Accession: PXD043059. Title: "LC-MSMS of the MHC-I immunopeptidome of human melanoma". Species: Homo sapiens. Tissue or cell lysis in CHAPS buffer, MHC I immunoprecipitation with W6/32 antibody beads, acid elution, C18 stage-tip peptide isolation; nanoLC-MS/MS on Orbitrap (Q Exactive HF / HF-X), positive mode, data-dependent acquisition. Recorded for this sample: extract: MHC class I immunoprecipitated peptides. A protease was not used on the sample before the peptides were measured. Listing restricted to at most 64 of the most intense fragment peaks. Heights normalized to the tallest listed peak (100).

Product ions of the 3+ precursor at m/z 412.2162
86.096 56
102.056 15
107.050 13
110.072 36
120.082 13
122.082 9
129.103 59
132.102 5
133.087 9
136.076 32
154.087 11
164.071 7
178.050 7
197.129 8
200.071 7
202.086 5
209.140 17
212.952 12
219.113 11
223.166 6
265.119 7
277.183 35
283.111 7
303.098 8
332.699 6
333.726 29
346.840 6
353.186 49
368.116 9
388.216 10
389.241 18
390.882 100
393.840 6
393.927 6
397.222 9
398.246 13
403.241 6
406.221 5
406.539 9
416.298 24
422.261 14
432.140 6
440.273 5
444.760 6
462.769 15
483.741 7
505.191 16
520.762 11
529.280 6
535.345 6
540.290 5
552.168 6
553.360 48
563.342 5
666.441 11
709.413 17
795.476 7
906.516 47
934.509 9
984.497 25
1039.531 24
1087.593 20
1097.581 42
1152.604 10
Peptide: M[Oxidation]YEEIHRKL
Match probability: 99%
PTMs: oxidation on M1
Monoisotopic mass: 1233.6176 Da
Precursor mass error: +7.4 ppm
Explained intensity: 55%
Bond coverage: 7 of 8
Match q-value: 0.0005
Protein: COP9 signalosome complex subunit 1 (GPS1, Q13098)
What each peak is:
m/z 86.10: imm L/I
m/z 102.06: imm E
m/z 110.07: imm H
m/z 132.10: y(1)
m/z 136.08: imm Y
m/z 277.18: y(4)²⁺
m/z 283.11: a(2)
m/z 333.73: y(5)²⁺
m/z 389.24: y(6)-H2O²⁺
m/z 390.88: p-CH4SO³⁺
m/z 398.25: y(6)²⁺
m/z 406.54: p-NH3³⁺
m/z 416.30: y(3)
m/z 422.26: internal HRK
m/z 462.77: y(7)²⁺
m/z 505.19: b(4)-CH4SO
m/z 535.35: y(4)-H2O
m/z 553.36: y(4)
m/z 666.44: y(5)
m/z 795.48: y(6)
m/z 906.52: y(7)-H2O
m/z 1039.53: b(8)-CH4SO
m/z 1087.59: y(8)